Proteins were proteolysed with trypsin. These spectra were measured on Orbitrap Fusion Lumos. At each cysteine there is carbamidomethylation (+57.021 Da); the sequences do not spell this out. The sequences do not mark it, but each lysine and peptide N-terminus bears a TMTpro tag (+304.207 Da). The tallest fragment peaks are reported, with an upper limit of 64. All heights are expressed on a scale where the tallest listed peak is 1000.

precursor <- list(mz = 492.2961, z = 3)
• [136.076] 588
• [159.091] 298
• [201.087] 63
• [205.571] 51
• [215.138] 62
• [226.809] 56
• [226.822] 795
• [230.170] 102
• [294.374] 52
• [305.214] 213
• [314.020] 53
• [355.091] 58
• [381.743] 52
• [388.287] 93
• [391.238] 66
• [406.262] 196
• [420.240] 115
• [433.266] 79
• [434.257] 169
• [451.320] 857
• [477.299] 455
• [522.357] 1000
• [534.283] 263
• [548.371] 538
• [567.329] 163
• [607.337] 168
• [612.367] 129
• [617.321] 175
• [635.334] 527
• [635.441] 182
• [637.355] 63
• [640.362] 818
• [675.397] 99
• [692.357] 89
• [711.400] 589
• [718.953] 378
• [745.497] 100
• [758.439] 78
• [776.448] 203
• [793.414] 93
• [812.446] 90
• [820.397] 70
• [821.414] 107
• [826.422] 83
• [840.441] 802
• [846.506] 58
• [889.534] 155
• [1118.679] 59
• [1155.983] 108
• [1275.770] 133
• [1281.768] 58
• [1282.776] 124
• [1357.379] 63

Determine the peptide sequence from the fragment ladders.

With a charge of 3+, the precursor at m/z 492.2961 amounts to 1473.866 Da as a neutral molecule.

y ladder from the C-terminus, baseline water + proton = 19.018:
y1 451.320: +432.302 = K(+304.21)
y2 522.357: +71.037 = A
y3 635.441: +113.084 = L/I
Delta (MH+ - last y): 839.43 = residues left unassigned

b series, read from the N-terminus, beginning at a proton (1.007):
b1 406.262: +405.255 = T with the terminal +304.21
b2 477.299: +71.037 = A
b3 640.362: +163.063 = Y
b4 711.400: +71.038 = A
b5 840.441: +129.041 = E
Step from the final b ion to the whole peptide (MH+ - H2O): 616.42 = residues left unassigned

Answer: the peptide is TAYAELAK, with calculated mass 1473.869 Da. Caveat: nothing in these steps tells L from I.

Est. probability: 0.99
Ion assignments: y2+ 522.357, y1+ 451.320, b3+ 640.362, b5+ 840.441, b4+ 711.400, imm(Y) 136.076, b2+ 477.299, whole tag 305.214, b1+ 406.262, y3+ 635.441, a3+ 612.367, a5+ 812.446, int(AE) 201.087